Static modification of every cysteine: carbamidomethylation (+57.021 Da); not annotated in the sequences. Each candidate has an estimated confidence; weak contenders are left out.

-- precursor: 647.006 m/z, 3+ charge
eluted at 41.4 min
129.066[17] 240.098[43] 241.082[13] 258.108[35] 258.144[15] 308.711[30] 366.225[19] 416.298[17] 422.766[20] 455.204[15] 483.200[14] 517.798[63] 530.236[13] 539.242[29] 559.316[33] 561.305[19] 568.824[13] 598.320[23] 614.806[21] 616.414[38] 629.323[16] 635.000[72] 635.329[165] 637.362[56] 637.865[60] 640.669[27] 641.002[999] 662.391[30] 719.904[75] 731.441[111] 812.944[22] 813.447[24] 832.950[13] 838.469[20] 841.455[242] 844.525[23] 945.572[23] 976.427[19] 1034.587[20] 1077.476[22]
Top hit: EQGWDHIQTIDSLLRK [99%]
PTMs: none
Elemental formula: C85H135N25O27
Theoretical neutral mass: 1937.9959 Da
Explained intensity: 74%
Cleavages seen: 9 of 15
Precursor neutral mass: 1937.996 Da
Order taken from the database: E1-Q2, H6-Q8, S12-L13, L14-K16
Assignments:
ion	m/z
p-18^3+	641.002
y14^2+	841.455
y6	731.441
y12^2+	719.904
b2-18	240.098
y5	616.414
b2	258.108
y11^2+	662.391
y5^2+	308.711
b9-18^2+	539.242
y13^2+ 13C	813.447
y7	844.525
y8	945.572
b9-18	1077.476
y13^2+	812.944
y7^2+	422.766
y14^3+	561.305
y6^2+	366.225
b8-18	976.427
y3	416.298
b4-18	483.200
b2-17	241.082
y14-17^2+	832.950

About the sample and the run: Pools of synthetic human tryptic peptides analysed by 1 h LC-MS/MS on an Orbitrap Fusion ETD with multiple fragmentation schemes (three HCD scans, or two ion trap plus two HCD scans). Recorded for this sample: run type: standard. MS/MS fragmentation: HCD. No biological sample was used; the peptides were synthesised.